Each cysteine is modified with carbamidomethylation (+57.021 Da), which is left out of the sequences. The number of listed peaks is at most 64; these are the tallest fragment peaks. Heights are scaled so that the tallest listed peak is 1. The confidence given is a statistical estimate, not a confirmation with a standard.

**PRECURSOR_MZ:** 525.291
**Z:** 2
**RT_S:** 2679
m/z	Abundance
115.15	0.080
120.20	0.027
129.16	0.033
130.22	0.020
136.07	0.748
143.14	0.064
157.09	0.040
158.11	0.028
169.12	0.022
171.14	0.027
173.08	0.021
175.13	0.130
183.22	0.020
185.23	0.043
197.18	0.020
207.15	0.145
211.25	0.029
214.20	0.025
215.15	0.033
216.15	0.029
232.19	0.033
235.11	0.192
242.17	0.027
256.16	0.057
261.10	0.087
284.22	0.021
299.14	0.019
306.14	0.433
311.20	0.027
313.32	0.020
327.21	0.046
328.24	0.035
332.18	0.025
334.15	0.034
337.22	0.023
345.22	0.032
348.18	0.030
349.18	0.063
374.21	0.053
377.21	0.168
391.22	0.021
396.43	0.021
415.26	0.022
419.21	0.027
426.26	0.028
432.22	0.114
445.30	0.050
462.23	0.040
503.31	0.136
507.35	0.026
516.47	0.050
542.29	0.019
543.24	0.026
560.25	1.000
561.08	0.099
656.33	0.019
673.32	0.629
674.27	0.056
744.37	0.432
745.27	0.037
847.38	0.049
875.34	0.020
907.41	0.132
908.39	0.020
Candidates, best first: {"AAYALGASLGR": 0.99}
Modified residues: none
Share of listed intensity explained: 77%
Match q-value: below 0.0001
Order not fixed by the main ion series: none
Peak assignments: 560.25 is y6; 136.07 is imm. Y; 673.32 is y7; 306.14 is b3; 744.37 is y8; 377.21 is b4; 503.31 is y5; 907.41 is y9; 175.13 is y1; 432.22 is y4; 561.08 is y6 iso1; 115.15 is a2; 143.14 is b2; 349.18 is a4; 674.27 is y7 iso1; 327.21 is y3-18; 157.09 is y1-18; 462.23 is a5; 745.27 is y8 iso1; 215.15 is y2-17; 232.19 is y2; 345.22 is y3; 543.24 is y6-17; 214.20 is y2-18; 337.22 is y7^2; 415.26 is y4-17; 908.39 is y9 iso1; 656.33 is y7-17; 542.29 is y6-18

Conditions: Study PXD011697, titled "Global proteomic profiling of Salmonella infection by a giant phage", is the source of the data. The specimen is from Salmonella phage SPN3US. Sample details: material: cells; medium: M9CA medium with glucose. Peptides were generated by digestion with trypsin. Instrument used: Orbitrap Fusion Lumos. The fragment scans are low resolution (about ±0.5 m/z).